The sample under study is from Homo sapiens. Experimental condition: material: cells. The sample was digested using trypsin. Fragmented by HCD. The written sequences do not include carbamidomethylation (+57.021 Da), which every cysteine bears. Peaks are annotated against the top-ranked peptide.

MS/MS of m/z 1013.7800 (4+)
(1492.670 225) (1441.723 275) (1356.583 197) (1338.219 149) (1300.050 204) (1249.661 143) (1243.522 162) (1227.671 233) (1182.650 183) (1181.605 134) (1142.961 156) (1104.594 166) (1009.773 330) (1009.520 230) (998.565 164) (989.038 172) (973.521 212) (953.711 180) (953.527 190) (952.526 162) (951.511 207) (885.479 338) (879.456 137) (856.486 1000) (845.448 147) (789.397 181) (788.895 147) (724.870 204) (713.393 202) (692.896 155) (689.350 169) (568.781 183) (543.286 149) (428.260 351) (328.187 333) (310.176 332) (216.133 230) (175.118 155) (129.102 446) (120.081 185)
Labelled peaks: y8 856.486, internal-IDV 328.187, b12^2 724.870, b9^2 568.781, b13^2 13C 789.397, y18^2 989.038, b11^2 689.350, y13^2 692.896, y1 175.118, b13^2 788.895, b14^2 845.448, b7 879.456, y21^2 1181.605
Candidates, best first:
- KLHEEEIQELQAQIQEQHVQIDVDVSKPDLTAALR at M+1 (30%)
- KLHEEEIQELQAQIQEQ(+0.98)HVQIDVDVSKPDLTAALR (20%)
- KLHEEEIQELQAQIQ(+0.98)EQHVQIDVDVSKPDLTAALR (20%)
- KLHEEEIQELQAQ(+0.98)IQEQHVQIDVDVSKPDLTAALR (10%)
- anything else (20%)
Taxon: Homo sapiens; Neutral mass: 4051.091 Da (M+1 peak)